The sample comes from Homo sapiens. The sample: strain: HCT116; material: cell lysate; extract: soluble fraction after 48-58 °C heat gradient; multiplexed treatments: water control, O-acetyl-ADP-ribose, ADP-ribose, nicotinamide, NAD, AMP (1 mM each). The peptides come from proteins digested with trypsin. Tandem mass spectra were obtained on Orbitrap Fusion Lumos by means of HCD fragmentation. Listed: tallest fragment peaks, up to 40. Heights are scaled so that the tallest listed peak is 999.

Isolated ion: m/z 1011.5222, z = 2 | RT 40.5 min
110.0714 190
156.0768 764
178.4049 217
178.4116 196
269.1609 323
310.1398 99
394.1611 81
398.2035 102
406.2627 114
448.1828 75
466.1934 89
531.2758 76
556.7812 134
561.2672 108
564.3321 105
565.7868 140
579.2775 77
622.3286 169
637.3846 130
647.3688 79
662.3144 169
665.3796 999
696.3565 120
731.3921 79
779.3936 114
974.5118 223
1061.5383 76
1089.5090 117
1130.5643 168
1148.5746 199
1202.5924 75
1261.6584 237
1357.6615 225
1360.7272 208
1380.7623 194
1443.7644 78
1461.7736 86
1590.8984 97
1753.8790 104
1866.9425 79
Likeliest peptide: (tmtpro)-TTGTPPDSSLVTYELH
Chance of being right: 0.99
Modifications: a TMTpro tag on the N-terminus
Molecular formula: C83[13C]7H141N19[15N]2O31
Calculated monoisotopic mass: 2021.0278 Da
Backbone bonds with an ion: 12 of 15
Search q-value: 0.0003
Protein: Dynactin subunit 2 (DCTN2, Q13561)
Neutral mass: 2021.030 Da
Specificity: one end was not made by the enzyme
Order taken from the database: T2-G3, P5-D7
Peak assignments:
b4	665.3796
y1	156.0768
y2	269.1609
b10	1261.6584
y12	1357.6615
b7	974.5118
b11	1360.7272
b9	1148.5746
immonium H	110.0714
y5	662.3144
b9-H2O	1130.5643
a4	637.3846
b1	406.2627
y4	561.2672
b3	564.3321
b14	1753.8790
y3	398.2035
internal PPD	310.1398
b12	1461.7736
internal TYE	394.1611
b4-H2O	647.3688
b12-H2O	1443.7644
b8	1061.5383